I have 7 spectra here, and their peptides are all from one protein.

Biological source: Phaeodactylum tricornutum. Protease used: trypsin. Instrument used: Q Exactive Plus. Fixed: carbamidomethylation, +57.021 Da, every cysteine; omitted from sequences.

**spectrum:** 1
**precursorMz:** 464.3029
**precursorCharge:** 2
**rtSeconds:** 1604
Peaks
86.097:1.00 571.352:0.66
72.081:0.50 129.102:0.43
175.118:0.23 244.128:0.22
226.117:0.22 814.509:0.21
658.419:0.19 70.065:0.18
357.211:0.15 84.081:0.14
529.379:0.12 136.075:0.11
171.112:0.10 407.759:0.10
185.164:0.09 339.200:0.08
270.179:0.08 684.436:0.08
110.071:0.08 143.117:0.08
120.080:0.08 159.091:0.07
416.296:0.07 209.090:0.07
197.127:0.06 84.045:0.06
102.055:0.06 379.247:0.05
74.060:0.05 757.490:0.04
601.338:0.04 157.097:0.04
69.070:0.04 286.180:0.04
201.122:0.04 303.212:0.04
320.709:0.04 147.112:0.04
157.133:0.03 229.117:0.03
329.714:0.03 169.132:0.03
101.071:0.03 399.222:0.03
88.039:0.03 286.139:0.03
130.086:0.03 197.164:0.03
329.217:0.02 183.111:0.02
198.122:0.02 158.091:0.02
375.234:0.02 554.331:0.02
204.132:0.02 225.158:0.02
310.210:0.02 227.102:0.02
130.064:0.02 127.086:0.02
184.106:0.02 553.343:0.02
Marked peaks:
y(1) +R	175.118
y(2) +K	303.212
y(3) +I	416.296
y(4) +I	529.379
y(5) +E	658.419
y(5)++	329.714
y(6) +V	757.490
y(6)++	379.247
y(7) +G	814.509
y(7)++	407.759
b(2) +IG	171.112
b(3) +V	270.179
b(4) +E	399.222
y(1)-NH3	158.091
y(5)-H2O++	320.709
a(2)	143.117
internal-GV-CO	129.102
internal-GV	157.097
internal-VE-CO	201.122
internal-VE	229.117
internal-GVE	286.139
imm. V	72.081
imm. E-H2O	84.045
imm. K-NH3	84.081
imm. L/I	86.097
imm. E	102.055
Proposed sequence: IGVEIIKR
Match probability: 0.99
Further peaks fit a co-eluting peptide: DKIPVLSR/2 at m/z 464.29, with b(2) 244.128, b(3) 357.211, y(3) 375.234, y(5) 571.352, y(6) 684.436

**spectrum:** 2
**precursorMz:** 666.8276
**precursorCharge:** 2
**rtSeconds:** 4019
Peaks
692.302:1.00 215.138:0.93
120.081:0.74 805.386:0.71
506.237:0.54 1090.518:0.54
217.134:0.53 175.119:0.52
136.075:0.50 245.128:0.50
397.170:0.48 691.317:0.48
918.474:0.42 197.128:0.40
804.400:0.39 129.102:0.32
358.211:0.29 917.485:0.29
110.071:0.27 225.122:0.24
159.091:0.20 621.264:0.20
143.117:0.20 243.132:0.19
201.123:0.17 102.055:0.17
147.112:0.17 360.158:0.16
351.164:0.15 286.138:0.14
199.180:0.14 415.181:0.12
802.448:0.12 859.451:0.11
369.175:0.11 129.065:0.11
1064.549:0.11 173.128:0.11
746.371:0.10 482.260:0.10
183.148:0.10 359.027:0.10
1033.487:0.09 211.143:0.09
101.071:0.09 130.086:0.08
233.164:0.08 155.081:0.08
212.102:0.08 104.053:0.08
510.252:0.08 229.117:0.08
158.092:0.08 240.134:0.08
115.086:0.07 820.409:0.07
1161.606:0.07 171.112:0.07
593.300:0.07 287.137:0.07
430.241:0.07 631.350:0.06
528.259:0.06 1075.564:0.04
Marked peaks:
y(1) +R	175.119
y(4) +AME	506.237
y(5) +D	621.264
y(6) +A	692.302
y(7) +I	805.386
y(8) +L	918.474
y(9) +D	1033.487
y(10) +G	1090.518
b(2) +EI	243.132
b(4) +GD	415.181
y(1)-NH3	158.092
y(2)-NH3	287.137
y(11)-H2O++	593.300
b(2)-H2O	225.122
b(4)-H2O	397.170
b(5)-H2O	510.252
a(1)	102.055
a(2)	215.138
internal-DL-CO	201.123
internal-DL	229.117
internal-IGD	286.138
imm. M	104.053
Proposed sequence: EIGDLIADAMER
Match probability: 0.99
Further peaks fit a co-eluting peptide: GLPFLLGCVAER/2 at m/z 666.36, with b(2) 171.112, y(6) 691.317, y(7) 804.400, y(8) 917.485, y(9) 1064.549, y(10) 1161.606

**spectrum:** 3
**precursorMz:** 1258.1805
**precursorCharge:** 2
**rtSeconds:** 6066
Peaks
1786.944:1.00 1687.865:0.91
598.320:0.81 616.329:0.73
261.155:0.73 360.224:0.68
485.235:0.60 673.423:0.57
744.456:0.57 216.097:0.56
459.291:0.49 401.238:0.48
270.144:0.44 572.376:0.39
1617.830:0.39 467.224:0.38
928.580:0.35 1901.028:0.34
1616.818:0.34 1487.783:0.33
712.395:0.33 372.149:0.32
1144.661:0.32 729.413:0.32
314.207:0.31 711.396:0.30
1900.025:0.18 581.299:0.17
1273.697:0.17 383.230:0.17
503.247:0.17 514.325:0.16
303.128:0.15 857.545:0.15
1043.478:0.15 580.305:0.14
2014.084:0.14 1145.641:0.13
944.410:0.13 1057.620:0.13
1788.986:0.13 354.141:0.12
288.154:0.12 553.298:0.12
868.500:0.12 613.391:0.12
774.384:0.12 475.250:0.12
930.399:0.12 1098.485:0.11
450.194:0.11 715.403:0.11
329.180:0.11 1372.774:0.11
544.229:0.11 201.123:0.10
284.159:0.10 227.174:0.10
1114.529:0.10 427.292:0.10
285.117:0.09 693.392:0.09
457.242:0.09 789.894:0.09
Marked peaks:
y(2) +NK	261.155
y(3) +V	360.224
y(4) +V	459.291
y(5) +L	572.376
y(6) +T	673.423
y(7) +A	744.456
y(8) +L	857.545
y(9) +A	928.580
y(10) +E	1057.620
y(11) +S	1144.661
y(12) +E	1273.697
y(13) +V	1372.774
y(14) +D	1487.783
y(15) +E	1616.818
y(16) +A	1687.865
y(17) +V	1786.944
y(18) +I	1900.025
b(2) +SQ	216.097
b(3) +S	303.128
b(5) +SL	503.247
b(6) +L	616.329
b(7) +I	729.413
b(3)-H2O	285.117
b(4)-H2O	372.149
b(5)-H2O	485.235
b(6)-H2O	598.320
b(7)-H2O	711.396
b(7)-NH3	712.395
a(5)	475.250
internal-SL	201.123
internal-LL	227.174
internal-SSL-H2O	270.144
internal-SSL	288.154
internal-SLL	314.207
internal-SSLL	401.238
internal-SLLI	427.292
y(15) isotope	1617.830
y(18) isotope	1901.028
Proposed sequence: SQSSLLIVAEDVESEALATLVVNK
Match probability: 0.99

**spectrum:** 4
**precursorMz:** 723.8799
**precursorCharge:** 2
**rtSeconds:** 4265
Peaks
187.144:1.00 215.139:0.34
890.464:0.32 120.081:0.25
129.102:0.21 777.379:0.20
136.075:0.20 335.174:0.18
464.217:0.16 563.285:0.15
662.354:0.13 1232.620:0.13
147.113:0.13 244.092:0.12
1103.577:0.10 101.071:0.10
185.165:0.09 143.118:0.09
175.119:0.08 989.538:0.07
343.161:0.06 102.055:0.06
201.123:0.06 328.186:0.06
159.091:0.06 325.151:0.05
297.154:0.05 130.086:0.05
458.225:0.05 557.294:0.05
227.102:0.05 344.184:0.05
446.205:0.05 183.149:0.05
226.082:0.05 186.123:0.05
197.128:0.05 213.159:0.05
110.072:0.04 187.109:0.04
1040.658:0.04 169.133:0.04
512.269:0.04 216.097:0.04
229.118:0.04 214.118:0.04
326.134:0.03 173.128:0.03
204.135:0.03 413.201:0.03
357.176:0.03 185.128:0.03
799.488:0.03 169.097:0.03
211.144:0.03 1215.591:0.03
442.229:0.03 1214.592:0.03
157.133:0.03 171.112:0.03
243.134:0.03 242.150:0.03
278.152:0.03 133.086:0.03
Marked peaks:
y(1) +K	147.113
y(2) +M	278.152
y(3) +G	335.174
y(4) +E	464.217
y(5) +V	563.285
y(6) +V	662.354
y(7) +D	777.379
y(8) +L	890.464
y(9) +V	989.538
y(10) +N	1103.577
y(11) +E	1232.620
b(2) +TL	215.139
b(3) +E	344.184
b(4) +N	458.225
b(5) +V	557.294
y(1)-H2O	129.102
y(1)-NH3	130.086
y(4)-H2O	446.205
y(11)-NH3	1215.591
b(2)-H2O	197.128
a(2)	187.144
internal-VL-CO	185.165
internal-NV-CO	186.123
internal-LD-CO	201.123
internal-VL	213.159
internal-NV	214.118
internal-EN-CO	216.097
internal-EN-H2O	226.082
internal-LD	229.118
internal-LE	243.134
internal-EN	244.092
internal-ENV-H2O	325.151
internal-VLD	328.186
internal-ENV	343.161
internal-LEN	357.176
internal-NVLD	442.229
imm. E	102.055
Proposed sequence: TLENVLDVVEGMK
Match probability: 0.99

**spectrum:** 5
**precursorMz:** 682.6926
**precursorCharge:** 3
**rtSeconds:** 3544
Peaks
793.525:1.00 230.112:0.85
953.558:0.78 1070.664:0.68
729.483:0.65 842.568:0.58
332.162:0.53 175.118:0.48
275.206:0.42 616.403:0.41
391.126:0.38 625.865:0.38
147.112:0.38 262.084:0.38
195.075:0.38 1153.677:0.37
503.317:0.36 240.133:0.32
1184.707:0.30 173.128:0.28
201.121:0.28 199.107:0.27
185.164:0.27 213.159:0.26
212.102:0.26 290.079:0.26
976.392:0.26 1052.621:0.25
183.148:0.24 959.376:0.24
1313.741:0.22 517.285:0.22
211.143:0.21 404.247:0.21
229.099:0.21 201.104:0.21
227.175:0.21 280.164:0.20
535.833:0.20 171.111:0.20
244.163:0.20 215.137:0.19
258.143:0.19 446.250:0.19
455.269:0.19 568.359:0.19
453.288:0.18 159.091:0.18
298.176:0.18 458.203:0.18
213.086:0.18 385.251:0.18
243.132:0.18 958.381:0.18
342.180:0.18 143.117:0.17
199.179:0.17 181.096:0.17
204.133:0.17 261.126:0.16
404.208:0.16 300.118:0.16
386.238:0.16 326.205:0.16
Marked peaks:
y(1) +K	147.112
y(2) +K	275.206
y(3) +E	404.247
y(4) +V	503.317
y(5) +L	616.403
y(6) +L	729.483
y(7) +I	842.568
y(9) +PM	1070.664
y(9)++	535.833
y(10) +N	1184.707
y(11) +E	1313.741
b(2) +TQ	230.112
b(8)	976.392
y(3)-H2O	386.238
b(2)-H2O	212.102
b(2)-NH3	213.086
b(8)-H2O	958.381
b(8)-NH3	959.376
internal-PMI	342.180
internal-TCE	391.126
internal-PMIL	455.269
Proposed sequence: TQTCELENPMILLVEKK
Match probability: 0.99

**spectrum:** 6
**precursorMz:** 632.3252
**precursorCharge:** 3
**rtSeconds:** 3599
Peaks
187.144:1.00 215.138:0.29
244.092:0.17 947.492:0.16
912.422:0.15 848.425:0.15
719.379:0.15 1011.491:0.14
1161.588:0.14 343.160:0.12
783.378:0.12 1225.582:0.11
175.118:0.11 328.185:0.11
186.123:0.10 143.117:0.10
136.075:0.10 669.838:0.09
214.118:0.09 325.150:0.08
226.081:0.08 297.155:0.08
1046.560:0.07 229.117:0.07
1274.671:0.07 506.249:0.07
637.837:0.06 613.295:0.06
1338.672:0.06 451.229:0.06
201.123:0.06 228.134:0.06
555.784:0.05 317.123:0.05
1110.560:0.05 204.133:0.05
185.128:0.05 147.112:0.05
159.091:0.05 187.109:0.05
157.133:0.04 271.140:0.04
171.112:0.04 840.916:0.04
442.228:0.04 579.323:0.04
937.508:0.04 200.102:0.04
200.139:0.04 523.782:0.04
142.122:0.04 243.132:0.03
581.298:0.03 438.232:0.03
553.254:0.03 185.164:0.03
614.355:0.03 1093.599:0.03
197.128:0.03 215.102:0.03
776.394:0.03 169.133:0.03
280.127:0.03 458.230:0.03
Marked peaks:
y(1) +R	175.118
y(3) +FE	451.229
y(4) +K	579.323
y(6) +GM(+15.99)	783.378
y(7) +E	912.422
y(8) +V	1011.491
y(8)++	506.249
y(9) +V	1110.560
y(9)++	555.784
y(10) +D	1225.582
y(10)++	613.295
y(11) +L	1338.672
y(11)++	669.838
y(12)++ +V	719.379
y(13)++ +N	776.394
y(14)++ +E	840.916
b(2) +TL	215.138
y(7)-CH4SO	848.425
y(8)-CH4SO	947.492
y(9)-CH4SO	1046.560
y(9)-CH4SO++	523.782
y(10)-CH4SO	1161.588
y(10)-CH4SO++	581.298
y(11)-CH4SO	1274.671
y(11)-CH4SO++	637.837
b(2)-H2O	197.128
a(2)	187.144
internal-NV-CO	186.123
internal-DV-CO	187.109
internal-LD-CO	201.123
internal-NV	214.118
internal-DV	215.102
internal-EN-H2O	226.081
internal-LD	229.117
internal-LE	243.132
internal-EN	244.092
internal-ENV-H2O	325.150
internal-VLD	328.185
internal-ENV	343.160
internal-NVLD	442.228
Proposed sequence: TLENVLDVVEGM(+15.99)KFER
Match probability: 0.99

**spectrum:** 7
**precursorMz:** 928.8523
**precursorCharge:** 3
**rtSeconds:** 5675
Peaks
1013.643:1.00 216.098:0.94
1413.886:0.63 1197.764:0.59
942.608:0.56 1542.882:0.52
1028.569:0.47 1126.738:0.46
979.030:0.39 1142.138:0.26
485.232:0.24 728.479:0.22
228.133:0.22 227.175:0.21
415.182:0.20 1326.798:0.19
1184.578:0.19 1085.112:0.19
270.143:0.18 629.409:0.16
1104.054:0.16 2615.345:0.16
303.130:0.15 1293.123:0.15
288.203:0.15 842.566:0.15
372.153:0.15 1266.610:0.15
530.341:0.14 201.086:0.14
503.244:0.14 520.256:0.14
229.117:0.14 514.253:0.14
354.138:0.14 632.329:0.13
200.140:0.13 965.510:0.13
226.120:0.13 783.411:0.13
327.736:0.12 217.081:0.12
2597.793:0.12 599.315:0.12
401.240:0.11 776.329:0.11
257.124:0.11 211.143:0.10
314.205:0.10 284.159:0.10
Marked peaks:
y(2) +LR	288.203
y(4) +NK	530.341
y(5) +V	629.409
y(6) +V	728.479
y(8) +TL	942.608
y(9) +A	1013.643
y(10) +L	1126.738
y(11) +A	1197.764
y(12) +E	1326.798
y(14) +ES	1542.882
y(18)++	979.030
y(20)++ +IV	1085.112
b(2) +SQ	216.098
b(3) +S	303.130
b(5) +SL	503.244
b(10)	1028.569
y(3)-NH3++	200.140
b(4)-H2O	372.153
b(5)-H2O	485.232
internal-AE	201.086
internal-ES	217.081
internal-LL	227.175
internal-VE	229.117
internal-SLL	314.205
internal-SSLL	401.240
internal-VAED	415.182
Proposed sequence: SQSSLLIVAEDVESEALATLVVNKLR
Match probability: 0.99

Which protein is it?
Mitochondria-targeted chaperonin (CPN60_1, B7FQ72).

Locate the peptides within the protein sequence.
EIGDLIADAMER (181-192), TLENVLDVVEGMK (206-218), TLENVLDVVEGMKFER (206-221), TQTCELENPMILLVEKK (234-250), SQSSLLIVAEDVESEALATLVVNK (267-290), SQSSLLIVAEDVESEALATLVVNKLR (267-292), IGVEIIKR (465-472).

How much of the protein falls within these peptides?
The protein has 579 residues and they cover 79 of them (14%).